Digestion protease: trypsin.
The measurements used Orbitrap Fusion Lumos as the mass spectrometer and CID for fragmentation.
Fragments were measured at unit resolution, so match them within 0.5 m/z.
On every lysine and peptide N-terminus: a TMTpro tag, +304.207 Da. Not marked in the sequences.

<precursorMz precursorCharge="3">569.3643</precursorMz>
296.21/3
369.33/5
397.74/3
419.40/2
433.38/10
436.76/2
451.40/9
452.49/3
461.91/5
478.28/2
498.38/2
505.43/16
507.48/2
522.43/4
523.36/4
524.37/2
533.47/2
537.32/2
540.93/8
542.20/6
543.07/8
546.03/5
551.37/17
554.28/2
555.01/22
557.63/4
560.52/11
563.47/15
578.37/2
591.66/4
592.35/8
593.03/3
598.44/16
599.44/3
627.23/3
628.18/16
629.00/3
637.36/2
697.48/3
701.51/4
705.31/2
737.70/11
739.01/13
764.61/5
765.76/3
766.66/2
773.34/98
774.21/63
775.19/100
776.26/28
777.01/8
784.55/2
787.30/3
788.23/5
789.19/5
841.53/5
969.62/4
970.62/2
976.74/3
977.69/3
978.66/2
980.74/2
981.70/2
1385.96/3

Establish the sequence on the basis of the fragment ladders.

The precursor, m/z 569.3643 with charge state 3+, has neutral mass 1705.071 Da.

We read the y series from the C-terminus, starting from water plus a proton (19.018):
y1 451.40: +432.38 = K(+304.21)
y2 598.44: +147.04 = F
y3 697.48: +99.04 = V
y4 784.55: +87.07 = S
y5 841.53: +56.98 = G
y? 969.62: +128.09 = a gap, perhaps Q, or A + G
Delta mass, final y ion to intact peptide (MH+): 736.46 = K(+304.21) with the terminal +304.21

Result: K[gap 128.09]GSVFK, incomplete where a mass is shown.

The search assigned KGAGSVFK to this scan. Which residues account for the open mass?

128.09 = GA (calculated 128.059)
Whole peptide: calculated 1705.071 Da, measured 1705.071.

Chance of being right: 99%
Interpreted peaks: y1 = 451.40, y2 = 598.44, y3 = 697.48, y4 = 784.55, y5 = 841.53, y7 = 969.62, b1 = 737.70, b1^2+ = 369.33, b4^2+ = 461.91, b5^2+ = 505.43, b6^2+ = 555.01, b7^2+ = 628.18, y1-H2O or b3^2+ = 433.38, parent-H2O^3+ = 563.47, y1 isotope = 452.49, y2 isotope = 599.44, y7 isotope = 970.62